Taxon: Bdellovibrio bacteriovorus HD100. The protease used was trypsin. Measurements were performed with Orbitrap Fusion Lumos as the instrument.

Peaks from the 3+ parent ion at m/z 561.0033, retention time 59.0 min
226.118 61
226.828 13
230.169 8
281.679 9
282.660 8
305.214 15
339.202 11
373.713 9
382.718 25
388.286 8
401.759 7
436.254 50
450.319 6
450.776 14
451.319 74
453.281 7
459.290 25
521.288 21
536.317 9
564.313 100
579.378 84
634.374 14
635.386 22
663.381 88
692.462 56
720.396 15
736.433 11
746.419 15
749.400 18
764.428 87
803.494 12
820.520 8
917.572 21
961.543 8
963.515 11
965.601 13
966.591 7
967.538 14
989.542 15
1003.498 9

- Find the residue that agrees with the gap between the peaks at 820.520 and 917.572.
  gap=97.052; residue=proline (P); residue mass=97.053

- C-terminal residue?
  The residue is lysine (K).

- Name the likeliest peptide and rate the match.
  [TMTpro]-MQVTPQIQK[TMTpro]
Estimated confidence: 0.99
Alternatives: none found

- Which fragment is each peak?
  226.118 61 int(PQ)
226.828 13 unassigned
230.169 8 unassigned
281.679 9 y2-NH3^2+
282.660 8 unassigned
305.214 15 tag ion
339.202 11 int(PQI)
373.713 9 unassigned
382.718 25 unassigned
388.286 8 unassigned
401.759 7 unassigned
436.254 50 b1
450.319 6 unassigned
450.776 14 y5-NH3^2+
451.319 74 y1
453.281 7 unassigned
459.290 25 y5^2+
521.288 21 unassigned
536.317 9 a2
564.313 100 b2
579.378 84 y2
634.374 14 unassigned
635.386 22 a3
663.381 88 b3
692.462 56 y3
720.396 15 unassigned
736.433 11 a4
746.419 15 b4-H2O
749.400 18 unassigned
764.428 87 b4
803.494 12 y4-NH3
820.520 8 y4
917.572 21 y5
961.543 8 a6
963.515 11 unassigned
965.601 13 unassigned
966.591 7 unassigned
967.538 14 unassigned
989.542 15 b6
1003.498 9 unassigned

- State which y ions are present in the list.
  y1, y2, y3, y4 and y5.